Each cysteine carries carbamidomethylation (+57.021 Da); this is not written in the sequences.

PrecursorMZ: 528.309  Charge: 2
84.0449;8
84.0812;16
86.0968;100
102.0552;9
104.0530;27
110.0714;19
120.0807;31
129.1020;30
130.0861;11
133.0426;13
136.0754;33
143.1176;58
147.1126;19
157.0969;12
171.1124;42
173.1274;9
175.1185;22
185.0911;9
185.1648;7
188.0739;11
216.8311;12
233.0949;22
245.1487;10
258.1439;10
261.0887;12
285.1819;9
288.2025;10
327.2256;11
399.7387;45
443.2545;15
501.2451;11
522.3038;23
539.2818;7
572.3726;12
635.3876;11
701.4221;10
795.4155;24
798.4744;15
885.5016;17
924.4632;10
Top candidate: AVSPEGLAALK
How sure: secure
Competing matches: none
Elemental formula: C47H82N12O15 | Bonds covered: 5 of 10 | Precursor neutral mass: 1054.603 Da | Order not fixed by the main ion series: A1-V2, G6-L10
Peaks accounted for:
84.0449;8 <imm. E-H2O>
84.0812;16 <imm. K-NH3>
86.0968;100 <imm. L/I>
102.0552;9 <imm. E>
104.0530;27 <?>
110.0714;19 <?>
120.0807;31 <?>
129.1020;30 <y_1-H2O>
130.0861;11 <y_1-NH3>
133.0426;13 <?>
136.0754;33 <?>
143.1176;58 <a_2>
147.1126;19 <y_1>
157.0969;12 <internal SP-CO>
171.1124;42 <b_2>
173.1274;9 <?>
175.1185;22 <?>
185.0911;9 <internal SP>
185.1648;7 <?>
188.0739;11 <?>
216.8311;12 <?>
233.0949;22 <?>
245.1487;10 <?>
258.1439;10 <b_3>
261.0887;12 <?>
285.1819;9 <?>
288.2025;10 <?>
327.2256;11 <?>
399.7387;45 <y_8++>
443.2545;15 <y_9++>
501.2451;11 <?>
522.3038;23 <?>
539.2818;7 <internal PEGLAA>
572.3726;12 <y_6>
635.3876;11 <?>
701.4221;10 <y_7>
795.4155;24 <?>
798.4744;15 <y_8>
885.5016;17 <y_9>
924.4632;10 <?>

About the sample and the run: Enzyme: trypsin. Mass spectrometer: Q Exactive HF-X. Fragmentation method: HCD.